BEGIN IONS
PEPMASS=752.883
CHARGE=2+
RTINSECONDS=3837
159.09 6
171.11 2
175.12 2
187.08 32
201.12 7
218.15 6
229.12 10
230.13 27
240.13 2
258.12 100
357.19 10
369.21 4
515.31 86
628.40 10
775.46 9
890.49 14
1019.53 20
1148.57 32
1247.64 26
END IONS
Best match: AWVEEDFIPTVAK
Est. probability: 90%
Mods: none
Elemental formula: C71H105N15O21
Theoretical neutral mass: 1503.7609 Da
Bond coverage: 8 of 12
Annotation: 258.12 b(2), 515.31 y(5), 1148.57 y(10), 230.13 a(2), 1247.64 y(11), 1019.53 y(9), 890.49 y(8), 628.40 y(6), 229.12 int. VE, 357.19 b(3), 775.46 y(7), 201.12 y(2)-NH3, 218.15 y(2), 159.09 imm W, 369.21 int. PTVA, 171.11 int. VA

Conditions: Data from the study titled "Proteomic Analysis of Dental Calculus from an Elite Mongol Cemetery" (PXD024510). Conditions of this sample: organism: Homo sapiens; material: dental calculus (archaeological); extract: SP3 protein extraction, trypsin digest. Digestion enzyme: trypsin. The instrument was Q Exactive.